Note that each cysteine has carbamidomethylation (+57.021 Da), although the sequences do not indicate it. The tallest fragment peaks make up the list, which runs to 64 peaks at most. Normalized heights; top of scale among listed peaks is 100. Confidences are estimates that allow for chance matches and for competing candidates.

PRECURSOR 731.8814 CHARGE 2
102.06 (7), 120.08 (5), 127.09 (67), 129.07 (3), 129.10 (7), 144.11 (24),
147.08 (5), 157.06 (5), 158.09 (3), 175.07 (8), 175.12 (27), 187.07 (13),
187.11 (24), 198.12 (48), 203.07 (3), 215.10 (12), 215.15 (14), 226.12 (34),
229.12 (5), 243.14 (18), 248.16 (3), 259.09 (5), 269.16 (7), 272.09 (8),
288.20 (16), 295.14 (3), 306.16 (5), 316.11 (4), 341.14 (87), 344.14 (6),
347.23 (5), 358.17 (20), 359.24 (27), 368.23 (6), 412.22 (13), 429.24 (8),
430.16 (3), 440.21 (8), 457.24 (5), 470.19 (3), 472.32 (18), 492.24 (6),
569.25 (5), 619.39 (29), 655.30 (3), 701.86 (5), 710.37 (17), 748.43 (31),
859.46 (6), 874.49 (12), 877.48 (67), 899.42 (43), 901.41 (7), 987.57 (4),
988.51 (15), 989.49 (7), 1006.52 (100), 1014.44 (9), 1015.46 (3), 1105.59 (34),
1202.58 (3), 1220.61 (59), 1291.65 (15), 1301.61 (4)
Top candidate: [Carbamyl]-KADVEEEFLALR
How sure: firm
Modified residues: carbamylation on the N-terminus | Molecular formula: C64H103N17O22 | Precursor mass error: +1.3 ppm | Matched intensity: 70% | Bond coverage: 11 of 11 | Protein's organism: Homo sapiens | Order taken from the database: none
Peak identities: imm E 102.06 | imm F 120.08 | a1 144.11 | y1-NH3 158.09 | y1 175.12 | AD internal 187.07 | DV-CO internal 187.11 | DV internal 215.10 | a2 215.15 | b2-NH3 226.12 | VE internal 229.12 | b2 243.14 | EE internal 259.09 | y2 288.20 | b3-NH3 341.14 | DVE internal 344.14 | b3 358.17 | y3 359.24 | a4 429.24 | b4-NH3 440.21 | b4 457.24 | y4 472.32 | b5-NH3 569.25 | y5 619.39 | y6 748.43 | y7-H2O 859.46 | y7 877.48 | y8-H2O 988.51 | y8-NH3 989.49 | y8 1006.52 | y9 1105.59 | y10 1220.61 | y11 1291.65

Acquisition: Taxon: Homo sapiens. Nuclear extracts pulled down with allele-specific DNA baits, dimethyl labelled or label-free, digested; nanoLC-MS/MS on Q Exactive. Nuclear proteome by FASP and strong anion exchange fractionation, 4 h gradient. Sample conditions: strain: LoVo. Peptides were generated by digestion with trypsin. Note that fragmentation was by HCD.